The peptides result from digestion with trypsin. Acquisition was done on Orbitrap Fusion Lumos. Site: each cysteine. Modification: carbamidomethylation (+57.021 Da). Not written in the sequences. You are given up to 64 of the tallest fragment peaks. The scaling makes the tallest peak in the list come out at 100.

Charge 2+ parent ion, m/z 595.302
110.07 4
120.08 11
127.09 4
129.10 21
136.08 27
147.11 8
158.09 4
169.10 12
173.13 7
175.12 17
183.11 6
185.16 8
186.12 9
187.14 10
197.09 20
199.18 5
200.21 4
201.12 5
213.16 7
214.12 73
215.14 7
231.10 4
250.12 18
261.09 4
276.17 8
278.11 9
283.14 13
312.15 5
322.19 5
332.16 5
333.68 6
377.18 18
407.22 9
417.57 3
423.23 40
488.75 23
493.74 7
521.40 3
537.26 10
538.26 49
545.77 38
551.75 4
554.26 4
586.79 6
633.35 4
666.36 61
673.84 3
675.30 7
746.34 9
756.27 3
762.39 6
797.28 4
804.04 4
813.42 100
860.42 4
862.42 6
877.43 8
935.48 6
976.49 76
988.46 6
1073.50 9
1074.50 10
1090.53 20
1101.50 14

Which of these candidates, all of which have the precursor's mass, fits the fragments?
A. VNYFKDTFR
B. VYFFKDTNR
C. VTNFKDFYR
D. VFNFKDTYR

A: VNYFKDTFR. Ion types: b and y; matched: 14 for A, 3 for B, 4 for C and 4 for D.

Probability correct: 99%
Annotated peaks:
y6: 813.42
y7: 976.49
b2: 214.12
y5: 666.36
y4: 538.26
y3: 423.23
y8^2: 545.77
Y immonium: 136.08
y7^2: 488.75
y8: 1090.53
b2-17: 197.09
internal NY-28: 250.12
b3: 377.18
y1: 175.12
F immonium: 120.08
y8-17 iso1: 1074.50
y8-17^2: 537.26
y8-17: 1073.50
internal NY: 278.11
a2: 186.12
y6^2: 407.22
internal FK: 276.17
precursor-17^2: 586.79
y5^2: 333.68
y2: 322.19
y1-17: 158.09
internal YFKD: 554.26